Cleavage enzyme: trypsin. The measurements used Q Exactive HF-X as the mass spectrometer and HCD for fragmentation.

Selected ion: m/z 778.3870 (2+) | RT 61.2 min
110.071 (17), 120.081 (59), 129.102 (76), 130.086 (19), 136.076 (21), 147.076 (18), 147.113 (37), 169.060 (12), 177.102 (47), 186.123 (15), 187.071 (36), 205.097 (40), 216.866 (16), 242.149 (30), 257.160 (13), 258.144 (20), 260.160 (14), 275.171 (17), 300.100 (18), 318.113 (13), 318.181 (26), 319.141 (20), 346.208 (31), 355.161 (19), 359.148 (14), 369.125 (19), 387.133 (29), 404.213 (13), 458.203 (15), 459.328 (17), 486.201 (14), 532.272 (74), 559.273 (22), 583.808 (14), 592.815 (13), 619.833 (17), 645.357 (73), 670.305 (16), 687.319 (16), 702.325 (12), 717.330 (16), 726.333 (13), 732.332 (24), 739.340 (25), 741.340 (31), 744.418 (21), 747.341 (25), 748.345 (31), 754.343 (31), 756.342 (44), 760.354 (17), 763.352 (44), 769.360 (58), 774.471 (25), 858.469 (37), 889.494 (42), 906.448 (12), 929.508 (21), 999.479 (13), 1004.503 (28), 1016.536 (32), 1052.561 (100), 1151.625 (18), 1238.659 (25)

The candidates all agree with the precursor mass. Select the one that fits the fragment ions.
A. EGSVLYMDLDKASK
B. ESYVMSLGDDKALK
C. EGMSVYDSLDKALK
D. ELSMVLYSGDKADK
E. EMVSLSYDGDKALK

Answer: C
Tally of matched b and y ions: 2 for A, 2 for B, 10 for C, 1 for D and 2 for E.

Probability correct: 99%
Assigned peaks: 129.102: y1-H2O+ | 130.086: y1-NH3+ | 136.076: imm Y | 147.113: y1+ | 169.060: b2-H2O+ | 187.071: b2+ | 300.100: b3-H2O+ | 318.113: b3+ | 387.133: b4-H2O+ | 459.328: y4+ | 486.201: b5-H2O+ | 619.833: y11++ | 774.471: y7+ | 889.494: y8+ | 1052.561: y9+ | 1151.625: y10+ | 1238.659: y11+